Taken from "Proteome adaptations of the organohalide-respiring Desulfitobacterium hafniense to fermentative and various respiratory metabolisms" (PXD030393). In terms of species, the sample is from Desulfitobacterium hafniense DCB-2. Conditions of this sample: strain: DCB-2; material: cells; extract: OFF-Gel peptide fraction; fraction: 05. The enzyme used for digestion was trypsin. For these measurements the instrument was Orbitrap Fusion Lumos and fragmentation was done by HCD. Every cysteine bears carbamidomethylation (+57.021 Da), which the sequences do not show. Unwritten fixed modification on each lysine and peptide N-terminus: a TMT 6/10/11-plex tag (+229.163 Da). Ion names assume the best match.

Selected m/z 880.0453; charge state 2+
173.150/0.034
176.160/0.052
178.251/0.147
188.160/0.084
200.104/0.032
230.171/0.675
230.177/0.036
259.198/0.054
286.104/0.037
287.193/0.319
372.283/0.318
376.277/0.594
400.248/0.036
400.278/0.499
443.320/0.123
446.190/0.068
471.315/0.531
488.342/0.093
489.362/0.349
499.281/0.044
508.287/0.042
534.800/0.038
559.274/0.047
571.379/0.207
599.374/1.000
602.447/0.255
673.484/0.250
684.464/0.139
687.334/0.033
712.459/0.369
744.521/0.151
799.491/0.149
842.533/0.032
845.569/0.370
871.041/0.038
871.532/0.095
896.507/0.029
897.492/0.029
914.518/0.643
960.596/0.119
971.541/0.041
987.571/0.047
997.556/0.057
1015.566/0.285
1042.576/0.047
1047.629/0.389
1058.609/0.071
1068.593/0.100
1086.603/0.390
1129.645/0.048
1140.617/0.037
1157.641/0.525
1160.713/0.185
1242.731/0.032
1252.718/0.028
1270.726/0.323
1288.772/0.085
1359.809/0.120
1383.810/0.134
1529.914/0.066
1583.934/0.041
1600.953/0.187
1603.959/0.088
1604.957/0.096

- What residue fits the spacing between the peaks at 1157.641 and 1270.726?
  Subtraction gives 113.085, which matches the residue mass of leucine or isoleucine (L/I) (113.084).

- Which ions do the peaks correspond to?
  - y_1, 376.277
- y_2, 489.362
- y_3, 602.447
- y_4, 673.484
- y_5, 744.521
- y_6, 845.569
- y_7, 960.596
- y_8, 1047.629
- y_9, 1160.713
- y_10, 1288.772
- y_11, 1359.809
- b_1, 287.193
- b_2, 400.278
- b_3, 471.315
- b_4, 599.374
- b_5, 712.459
- b_6, 799.491
- b_7, 914.518
- b_8, 1015.566
- b_9, 1086.603
- b_10, 1157.641
- b_11, 1270.726
- b_12, 1383.810
- b_7-H2O, 896.507
- b_7-NH3, 897.492
- b_8-H2O, 997.556
- b_9-H2O, 1068.593
- b_10-NH3, 1140.617
- b_11-H2O, 1252.718
- a_1, 259.198
- a_2, 372.283
- a_3, 443.320
- a_4, 571.379
- a_5, 684.464
- a_8, 987.571
- a_9, 1058.609
- a_10, 1129.645
- a_11, 1242.731
- prec-H2O 2+, 871.041
- prec-NH3 2+, 871.532
- int(AQ), 200.104
- tag ion, 230.171

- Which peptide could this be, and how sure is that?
  GLAQISDTAALLK [almost certain]

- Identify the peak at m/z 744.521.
  For m/z 744.521, the assignment is y_5: the last 5 residues (AALLK), charge 1+.

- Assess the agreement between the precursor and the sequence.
  The calculated m/z is 880.0401, so the error is +5.9 ppm.